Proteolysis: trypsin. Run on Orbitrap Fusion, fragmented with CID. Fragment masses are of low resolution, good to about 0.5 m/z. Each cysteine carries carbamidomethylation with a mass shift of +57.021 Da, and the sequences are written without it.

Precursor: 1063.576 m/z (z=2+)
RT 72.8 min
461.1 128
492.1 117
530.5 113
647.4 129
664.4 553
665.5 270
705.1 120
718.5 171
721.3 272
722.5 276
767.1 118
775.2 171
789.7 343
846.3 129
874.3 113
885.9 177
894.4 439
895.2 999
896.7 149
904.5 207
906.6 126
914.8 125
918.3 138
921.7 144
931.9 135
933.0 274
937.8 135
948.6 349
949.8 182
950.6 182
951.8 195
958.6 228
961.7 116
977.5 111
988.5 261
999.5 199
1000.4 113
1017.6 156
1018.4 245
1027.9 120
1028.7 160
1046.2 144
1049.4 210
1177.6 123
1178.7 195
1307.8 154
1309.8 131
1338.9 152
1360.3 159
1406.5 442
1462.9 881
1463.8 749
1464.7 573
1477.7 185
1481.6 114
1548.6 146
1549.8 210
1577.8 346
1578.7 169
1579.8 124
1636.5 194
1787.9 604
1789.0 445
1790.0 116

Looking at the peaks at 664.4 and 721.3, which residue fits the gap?
A difference of 56.9 is observed; it matches glycine (G), residue mass 57.0.

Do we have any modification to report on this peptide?
Nope.

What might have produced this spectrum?
APGLPIDGPLQYDAASVASVGK (prob. 99%)

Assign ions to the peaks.
461.1 y5, 647.4 y7, 664.4 b7, 665.5 b7 isotope, 718.5 y8, 721.3 b8, 789.7 y16^2+ or y9, 894.4 y18^2+, 904.5 y10, 1177.6 y12-H2O, 1462.9 y15, 1463.8 y15 isotope, 1548.6 b16-H2O, 1549.8 b16-NH3, 1577.8 y16, 1578.7 y16 isotope, 1787.9 y18, 1789.0 y18 isotope